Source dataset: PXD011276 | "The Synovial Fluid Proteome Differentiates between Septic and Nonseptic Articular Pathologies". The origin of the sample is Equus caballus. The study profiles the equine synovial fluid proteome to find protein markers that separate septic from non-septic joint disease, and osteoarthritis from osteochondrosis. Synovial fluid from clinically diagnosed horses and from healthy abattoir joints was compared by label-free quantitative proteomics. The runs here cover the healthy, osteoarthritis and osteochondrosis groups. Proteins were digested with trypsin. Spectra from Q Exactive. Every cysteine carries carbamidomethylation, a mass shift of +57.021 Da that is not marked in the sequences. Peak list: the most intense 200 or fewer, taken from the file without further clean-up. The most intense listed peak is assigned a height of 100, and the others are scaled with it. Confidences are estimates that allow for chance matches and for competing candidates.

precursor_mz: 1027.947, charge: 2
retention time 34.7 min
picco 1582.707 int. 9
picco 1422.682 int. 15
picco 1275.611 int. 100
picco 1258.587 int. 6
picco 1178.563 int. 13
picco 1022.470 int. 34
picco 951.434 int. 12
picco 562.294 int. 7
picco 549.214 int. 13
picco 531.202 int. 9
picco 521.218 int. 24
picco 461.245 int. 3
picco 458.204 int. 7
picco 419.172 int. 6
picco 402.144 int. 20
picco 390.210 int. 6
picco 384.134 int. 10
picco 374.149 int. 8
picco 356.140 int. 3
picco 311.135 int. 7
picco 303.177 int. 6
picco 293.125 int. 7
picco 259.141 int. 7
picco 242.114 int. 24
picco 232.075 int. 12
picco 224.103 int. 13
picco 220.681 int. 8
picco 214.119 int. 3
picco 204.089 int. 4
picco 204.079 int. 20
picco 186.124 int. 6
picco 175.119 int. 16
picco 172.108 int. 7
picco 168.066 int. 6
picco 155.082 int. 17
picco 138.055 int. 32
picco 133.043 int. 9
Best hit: CAPGSCFPGVACTQTASGAR, 0.99
Modifications: only the fixed ones; Formula: C82H131N27O29S3; Monoisotopic mass: 2053.8768 Da; Matched intensity: 69%; Backbone bonds with an ion: 12 of 19; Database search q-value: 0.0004; Protein match: Cartilage oligomeric matrix protein (COMP, F6U3D3); Location: 95-114; Species: Equus caballus; Precursor neutral mass: 2053.879 Da
Fragment annotation:
175.119 → y1
303.177 → y3
390.210 → y4
461.245 → y5
562.294 → y6
951.434 → y9
1022.470 → y10
1178.563 → y12
1275.611 → y13
1422.682 → y14
1582.707 → y15
232.075 → b2
1258.587 → y13-NH3
133.043 → a1
204.079 → a2
155.082 → int PG
224.103 → int PGS-H2O
242.114 → int PGS
402.144 → int PGSC
549.214 → int PGSCF